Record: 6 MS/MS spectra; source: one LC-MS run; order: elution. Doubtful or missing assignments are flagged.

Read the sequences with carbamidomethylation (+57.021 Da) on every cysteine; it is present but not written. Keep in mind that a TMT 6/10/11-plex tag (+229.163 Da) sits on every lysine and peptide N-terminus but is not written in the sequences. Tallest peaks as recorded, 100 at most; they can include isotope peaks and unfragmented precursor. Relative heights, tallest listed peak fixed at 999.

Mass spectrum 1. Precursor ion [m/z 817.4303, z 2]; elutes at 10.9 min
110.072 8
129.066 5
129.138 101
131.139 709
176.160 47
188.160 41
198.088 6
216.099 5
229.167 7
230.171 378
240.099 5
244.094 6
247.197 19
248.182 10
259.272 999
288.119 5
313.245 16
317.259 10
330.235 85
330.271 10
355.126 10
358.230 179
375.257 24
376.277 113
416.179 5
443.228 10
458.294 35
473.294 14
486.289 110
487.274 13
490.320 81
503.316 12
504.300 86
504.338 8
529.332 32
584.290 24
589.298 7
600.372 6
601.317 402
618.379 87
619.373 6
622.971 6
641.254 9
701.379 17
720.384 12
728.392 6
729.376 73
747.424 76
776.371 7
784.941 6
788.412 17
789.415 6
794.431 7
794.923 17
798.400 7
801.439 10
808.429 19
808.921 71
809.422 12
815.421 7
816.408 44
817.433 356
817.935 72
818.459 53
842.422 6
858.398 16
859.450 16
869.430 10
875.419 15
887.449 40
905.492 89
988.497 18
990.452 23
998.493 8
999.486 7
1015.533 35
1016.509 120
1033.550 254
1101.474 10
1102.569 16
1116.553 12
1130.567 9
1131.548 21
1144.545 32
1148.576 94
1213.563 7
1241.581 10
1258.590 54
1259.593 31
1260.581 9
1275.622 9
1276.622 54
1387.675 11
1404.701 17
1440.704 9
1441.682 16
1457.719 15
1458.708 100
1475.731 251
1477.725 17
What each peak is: 376.277 [y(1) +K]; 490.320 [y(2) +N]; 618.379 [y(3) +Q]; 747.424 [y(4) +E]; 905.492 [y(6) +SA]; 1033.550 [y(7) +Q]; 1148.576 [y(8) +N[+0.9840]]; 358.230 [b(1) +Q]; 486.289 [b(2) +Q]; 601.317 [b(3) +N[+0.9840]]; 729.376 [b(4) +Q]; 887.449 [b(6) +SA]; 1144.545 [b(8) +EQ]; 1258.590 [b(9) +N]; 473.294 [y(2)-NH3]; 600.372 [y(3)-H2O]; 801.439 [y(5)-NH3]; 1015.533 [y(7)-H2O]; 1130.567 [y(8)-H2O]; 1131.548 [y(8)-NH3]; 584.290 [b(3)-NH3]; 798.400 [b(5)-H2O]; 869.430 [b(6)-H2O]; 330.235 [a(1)]; 458.294 [a(2)]; 701.379 [a(4)]; 859.450 [a(6)]; 1116.553 [a(8)]; 808.429 [prec-H2O²⁺]; 808.921 [prec-NH3²⁺]; 817.433 [prec²⁺]; 198.088 [internal-QS-H2O]; 216.099 [internal-QS]; 244.094 [internal-QN[+0.9840]]; 288.119 [internal-SAE]; 416.179 [internal-QSAE]; 230.171 [tag ion]; 129.138 [tag reporter]; 131.139 [tag reporter]; 809.422 [prec-NH3²⁺ 13C]; 817.935 [prec²⁺ 13C]; 1259.593 [b(9) 13C]
Potential peptides:
1. QQN[+0.9840]QSAEQNK (very strong)

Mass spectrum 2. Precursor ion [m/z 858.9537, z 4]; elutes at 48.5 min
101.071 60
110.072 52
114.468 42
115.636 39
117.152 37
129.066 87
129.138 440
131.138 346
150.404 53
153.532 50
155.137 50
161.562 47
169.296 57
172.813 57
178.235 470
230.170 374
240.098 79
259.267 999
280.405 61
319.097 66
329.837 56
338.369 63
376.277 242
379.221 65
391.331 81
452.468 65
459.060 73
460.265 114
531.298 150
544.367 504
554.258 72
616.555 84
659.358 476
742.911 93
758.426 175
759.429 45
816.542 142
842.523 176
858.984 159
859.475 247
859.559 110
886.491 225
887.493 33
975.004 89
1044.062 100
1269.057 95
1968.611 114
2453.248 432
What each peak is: 376.277 [y(1) +K]; 544.367 [y(3) +PA]; 460.265 [b(2) +TE]; 531.298 [b(3) +A]; 659.358 [b(4) +Q]; 758.426 [b(5) +V]; 886.491 [b(6) +Q]; 101.071 [Imm-Q]; 230.170 [tag ion]; 129.138 [tag reporter]; 131.138 [tag reporter]; 759.429 [b(5) 13C]; 887.493 [b(6) 13C]
Potential peptides:
1. TEAQVQSTAEAGQDVAKEEQAQEPAK as its M+2 isotope (moderate)

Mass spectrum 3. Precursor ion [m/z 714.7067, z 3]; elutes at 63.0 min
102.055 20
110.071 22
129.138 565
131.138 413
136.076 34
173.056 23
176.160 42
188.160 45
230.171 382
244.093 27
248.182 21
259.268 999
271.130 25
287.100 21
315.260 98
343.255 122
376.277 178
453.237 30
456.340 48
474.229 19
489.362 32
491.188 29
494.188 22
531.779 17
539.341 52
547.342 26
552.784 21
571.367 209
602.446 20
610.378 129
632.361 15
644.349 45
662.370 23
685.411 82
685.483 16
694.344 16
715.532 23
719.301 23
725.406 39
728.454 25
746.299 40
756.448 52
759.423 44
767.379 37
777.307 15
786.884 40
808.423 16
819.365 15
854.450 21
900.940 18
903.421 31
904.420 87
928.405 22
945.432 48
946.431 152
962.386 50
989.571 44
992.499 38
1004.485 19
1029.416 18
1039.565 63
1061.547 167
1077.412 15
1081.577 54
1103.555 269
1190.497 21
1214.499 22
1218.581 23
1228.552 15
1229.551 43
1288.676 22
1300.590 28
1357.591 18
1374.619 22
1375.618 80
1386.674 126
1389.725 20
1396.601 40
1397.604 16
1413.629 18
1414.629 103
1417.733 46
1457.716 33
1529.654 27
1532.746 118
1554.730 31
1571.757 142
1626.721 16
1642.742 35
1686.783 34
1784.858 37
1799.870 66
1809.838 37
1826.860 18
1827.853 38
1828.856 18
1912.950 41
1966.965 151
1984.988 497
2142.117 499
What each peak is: -
Potential peptides: unknown

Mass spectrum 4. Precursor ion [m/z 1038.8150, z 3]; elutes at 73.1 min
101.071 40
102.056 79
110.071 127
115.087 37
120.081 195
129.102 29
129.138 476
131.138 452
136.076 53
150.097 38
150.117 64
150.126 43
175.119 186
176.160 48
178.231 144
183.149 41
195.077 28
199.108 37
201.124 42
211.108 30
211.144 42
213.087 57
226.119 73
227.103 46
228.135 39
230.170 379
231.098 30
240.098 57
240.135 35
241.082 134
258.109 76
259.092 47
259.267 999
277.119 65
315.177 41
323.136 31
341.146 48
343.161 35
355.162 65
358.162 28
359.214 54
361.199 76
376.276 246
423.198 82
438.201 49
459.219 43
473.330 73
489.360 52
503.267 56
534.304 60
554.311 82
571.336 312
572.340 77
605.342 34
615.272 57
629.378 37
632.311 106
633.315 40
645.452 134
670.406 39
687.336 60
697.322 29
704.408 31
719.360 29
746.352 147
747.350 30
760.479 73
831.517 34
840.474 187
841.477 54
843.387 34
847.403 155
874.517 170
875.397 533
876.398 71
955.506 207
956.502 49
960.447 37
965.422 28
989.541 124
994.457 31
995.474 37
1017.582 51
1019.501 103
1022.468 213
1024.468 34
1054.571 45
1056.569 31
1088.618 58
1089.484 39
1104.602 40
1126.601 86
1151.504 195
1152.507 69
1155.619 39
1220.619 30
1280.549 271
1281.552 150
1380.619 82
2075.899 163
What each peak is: 175.119 [y(1) +R]; 361.199 [y(2) +W]; 571.336 [y(4) +PI]; 670.406 [y(5) +V]; 1019.501 [y(8) +N[+0.9840]SM[+15.9949]]; 359.214 [b(1) +E]; 503.267 [b(3) +GS]; 632.311 [b(4) +E]; 746.352 [b(5) +N]; 875.397 [b(6) +E]; 1022.468 [b(7) +F]; 1151.504 [b(8) +E]; 1280.549 [b(9) +E]; 554.311 [y(4)-NH3]; 840.474 [y(7)-CH4SO]; 955.506 [y(8)-CH4SO]; 1054.571 [y(9)-CH4SO]; 1155.619 [y(10)-CH4SO]; 847.403 [a(6)]; 358.162 [internal-EEV]; 101.071 [Imm-Q]; 102.056 [Imm-E]; 120.081 [Imm-F]; 230.170 [tag ion]; 129.138 [tag reporter]; 131.138 [tag reporter]; 572.340 [y(4) 13C]; 633.315 [b(4) 13C]; 747.350 [b(5) 13C]; 841.477 [y(7)-CH4SO 13C]; 876.398 [b(6) 13C]; 956.502 [y(8)-CH4SO 13C]; 1152.507 [b(8) 13C]; 1281.552 [b(9) 13C]
Potential peptides:
1. EGSENEFEEVQEEQTVN[+0.9840]SM[+15.9949]VPIWR as its M+2 isotope (strong)

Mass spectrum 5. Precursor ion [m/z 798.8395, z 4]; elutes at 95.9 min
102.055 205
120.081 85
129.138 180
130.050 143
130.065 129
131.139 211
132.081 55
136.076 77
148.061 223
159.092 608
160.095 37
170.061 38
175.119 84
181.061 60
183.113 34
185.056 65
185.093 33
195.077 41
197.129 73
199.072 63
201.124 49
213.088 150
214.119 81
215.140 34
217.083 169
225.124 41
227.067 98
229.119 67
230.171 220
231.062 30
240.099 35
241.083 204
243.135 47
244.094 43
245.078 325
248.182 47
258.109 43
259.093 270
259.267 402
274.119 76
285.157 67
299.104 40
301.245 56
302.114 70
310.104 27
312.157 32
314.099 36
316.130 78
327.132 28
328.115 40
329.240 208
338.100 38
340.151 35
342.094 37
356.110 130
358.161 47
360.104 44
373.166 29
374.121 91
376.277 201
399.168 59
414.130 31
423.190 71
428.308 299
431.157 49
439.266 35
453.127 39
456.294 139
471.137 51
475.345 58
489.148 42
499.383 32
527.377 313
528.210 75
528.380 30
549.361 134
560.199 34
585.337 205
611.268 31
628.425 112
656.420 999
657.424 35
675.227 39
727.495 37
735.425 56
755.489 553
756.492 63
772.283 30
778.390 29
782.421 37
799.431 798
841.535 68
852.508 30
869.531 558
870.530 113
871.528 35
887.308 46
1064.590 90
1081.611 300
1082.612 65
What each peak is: 148.061 [y(1) +E]; 329.240 [b(1) +V]; 428.308 [b(2) +V]; 527.377 [b(3) +V]; 656.420 [b(4) +E]; 755.489 [b(5) +V]; 869.531 [b(6) +N]; 1081.611 [b(8) +PD]; 130.050 [y(1)-H2O]; 259.093 [y(2)-H2O]; 374.121 [y(3)-H2O]; 852.508 [b(6)-NH3]; 1064.590 [b(8)-NH3]; 301.245 [a(1)]; 499.383 [a(3)]; 628.425 [a(4)]; 727.495 [a(5)]; 841.535 [a(6)]; 185.093 [internal-PD-CO]; 201.124 [internal-VE-CO]; 213.088 [internal-PD]; 214.119 [internal-VN]; 215.140 [internal-EL-CO]; 217.083 [internal-ED-CO]; 225.124 [internal-EL-H2O]; 227.067 [internal-ED-H2O]; 229.119 [internal-VE]; 231.062 [internal-DD]; 243.135 [internal-EL]; 245.078 [internal-ED]; 274.119 [internal-DW-CO]; 302.114 [internal-DW]; 316.130 [internal-WE]; 327.132 [internal-NPD]; 340.151 [internal-DEL-H2O]; 342.094 [internal-EDD-H2O]; 358.161 [internal-DEL]; 360.104 [internal-EDD]; 399.168 [internal-PDW]; 431.157 [internal-DWE]; 489.148 [internal-EEDD]; 528.210 [internal-PDWE]; 560.199 [internal-DWEE]; 772.283 [internal-PDWEED]; 102.055 [Imm-E]; 159.092 [Imm-W]; 230.171 [tag ion]; 129.138 [tag reporter]; 131.139 [tag reporter]; 160.095 [Imm-W 13C]; 528.380 [b(3) 13C]; 657.424 [b(4) 13C]; 756.492 [b(5) 13C]; 870.530 [b(6) 13C]; 871.528 [b(6) 13C2]; 1082.612 [b(8) 13C]
Potential peptides:
1. VVVEVNPDWEEDDEEDWEDELDEE (strong)

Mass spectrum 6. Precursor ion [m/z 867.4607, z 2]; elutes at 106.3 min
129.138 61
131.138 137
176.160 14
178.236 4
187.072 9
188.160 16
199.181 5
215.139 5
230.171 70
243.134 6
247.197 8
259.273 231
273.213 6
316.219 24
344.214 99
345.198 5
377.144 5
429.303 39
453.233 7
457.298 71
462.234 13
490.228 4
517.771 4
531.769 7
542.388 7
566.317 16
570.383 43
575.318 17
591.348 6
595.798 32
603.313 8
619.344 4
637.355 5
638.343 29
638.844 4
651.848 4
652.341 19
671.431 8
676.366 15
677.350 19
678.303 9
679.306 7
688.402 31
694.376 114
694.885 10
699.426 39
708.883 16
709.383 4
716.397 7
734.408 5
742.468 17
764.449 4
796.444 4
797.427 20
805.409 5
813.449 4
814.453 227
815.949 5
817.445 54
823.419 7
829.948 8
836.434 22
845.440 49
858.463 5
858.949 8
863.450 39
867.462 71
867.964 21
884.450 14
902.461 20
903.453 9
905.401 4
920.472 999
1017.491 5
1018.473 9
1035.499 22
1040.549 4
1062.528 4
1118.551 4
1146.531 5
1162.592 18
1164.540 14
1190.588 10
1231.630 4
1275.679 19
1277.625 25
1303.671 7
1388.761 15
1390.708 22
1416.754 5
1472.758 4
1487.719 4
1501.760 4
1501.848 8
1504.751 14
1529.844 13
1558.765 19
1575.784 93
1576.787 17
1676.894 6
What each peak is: -
Potential peptides: no confident match

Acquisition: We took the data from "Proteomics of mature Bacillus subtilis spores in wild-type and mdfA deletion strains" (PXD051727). The origin of the sample is Bacillus subtilis PY79. Experimental condition: strain: PY79; material: mature spores; extract: high pH reversed-phase peptide fraction; fraction: 1. Proteolytic enzyme: trypsin. Instrument for these spectra: Orbitrap Fusion.